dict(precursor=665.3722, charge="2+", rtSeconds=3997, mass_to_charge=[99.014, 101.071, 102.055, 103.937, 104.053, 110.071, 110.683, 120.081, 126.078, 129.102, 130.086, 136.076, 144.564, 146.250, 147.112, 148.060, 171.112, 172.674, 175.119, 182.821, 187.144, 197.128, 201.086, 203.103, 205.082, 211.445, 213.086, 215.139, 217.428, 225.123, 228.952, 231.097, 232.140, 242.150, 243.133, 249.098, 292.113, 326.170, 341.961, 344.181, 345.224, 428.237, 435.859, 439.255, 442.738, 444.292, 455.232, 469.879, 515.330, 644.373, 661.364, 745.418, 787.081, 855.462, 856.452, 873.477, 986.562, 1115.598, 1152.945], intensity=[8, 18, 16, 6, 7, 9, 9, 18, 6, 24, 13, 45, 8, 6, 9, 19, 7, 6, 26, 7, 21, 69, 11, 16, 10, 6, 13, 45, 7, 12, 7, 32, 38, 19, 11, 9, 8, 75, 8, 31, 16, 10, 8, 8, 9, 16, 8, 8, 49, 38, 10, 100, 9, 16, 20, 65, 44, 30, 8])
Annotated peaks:
y1+ 175.119
y2+ 232.140
y3+ 345.224
y4+ 444.292
y5+ 515.330
y6+ 644.373
y7+ 745.418
y8+ 873.477
y9+ 986.562
y10+ 1115.598
b2+ 215.139
b3+ 344.181
y8-H2O+ 855.462
y8-NH3+ 856.452
y8-H2O++ 428.237
b2-H2O+ 197.128
b3-H2O+ 326.170
b4-H2O+ 439.255
a2+ 187.144
int AV 171.112
int EA 201.086
int TE-CO 203.103
int TE-H2O 213.086
int EL-H2O 225.123
int TE 231.097
int LQ 242.150
int EL 243.133
immonium Q 101.071
immonium E 102.055
Candidate: ITELQTEAVIGR
How sure: firm
Mods: none
Calculated monoisotopic mass: 1328.7300 Da
Precursor mass error: -0.1 ppm
Cleavages seen: 10 of 11
Protein's organism: Dicentrarchus labrax
Residues the ladder does not order: I1-T2

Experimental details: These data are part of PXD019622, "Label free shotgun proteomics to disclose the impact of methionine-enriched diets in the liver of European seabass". The sample was sourced from Dicentrarchus labrax. Sample conditions: material: liver; time: 85 days of feeding. Proteolytic enzyme: trypsin. Instrument = Q Exactive.